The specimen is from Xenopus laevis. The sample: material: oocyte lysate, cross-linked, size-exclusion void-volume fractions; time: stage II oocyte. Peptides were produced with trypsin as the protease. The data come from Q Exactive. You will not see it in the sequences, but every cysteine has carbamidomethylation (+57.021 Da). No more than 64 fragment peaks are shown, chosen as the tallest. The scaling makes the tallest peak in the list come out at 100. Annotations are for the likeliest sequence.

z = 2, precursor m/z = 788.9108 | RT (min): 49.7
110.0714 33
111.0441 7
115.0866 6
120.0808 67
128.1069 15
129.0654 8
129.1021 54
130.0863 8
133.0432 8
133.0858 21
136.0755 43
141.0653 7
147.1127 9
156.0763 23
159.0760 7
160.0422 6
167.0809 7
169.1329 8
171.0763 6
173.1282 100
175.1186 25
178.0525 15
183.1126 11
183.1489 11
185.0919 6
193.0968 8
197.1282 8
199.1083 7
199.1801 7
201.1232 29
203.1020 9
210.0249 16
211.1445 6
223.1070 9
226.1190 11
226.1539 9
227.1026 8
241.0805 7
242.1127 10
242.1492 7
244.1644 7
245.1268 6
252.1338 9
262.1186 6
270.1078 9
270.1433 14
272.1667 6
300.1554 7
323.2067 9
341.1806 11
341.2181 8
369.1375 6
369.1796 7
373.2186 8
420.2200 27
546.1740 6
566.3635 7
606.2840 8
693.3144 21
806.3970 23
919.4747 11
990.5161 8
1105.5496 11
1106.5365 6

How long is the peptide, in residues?
It has 16 residues.

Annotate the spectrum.
175.12 = y1+ +R, 420.22 = y4+ +SAS, 606.28 = y6+ +AD, 693.31 = y7+ +S, 806.40 = y8+ +L, 919.47 = y9+ +I, 990.52 = y10+ +A, 1105.55 = y11+ +D, 201.12 = b2+ +VT, 245.13 = y2-NH3+, 183.11 = b2-H2O+, 270.14 = b3-H2O+, 341.18 = b4-H2O+, 173.13 = a2+, 300.16 = internal AID

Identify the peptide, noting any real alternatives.
VTSAIDAILSADSASR
ID confidence: secure

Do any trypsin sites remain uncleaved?
None present.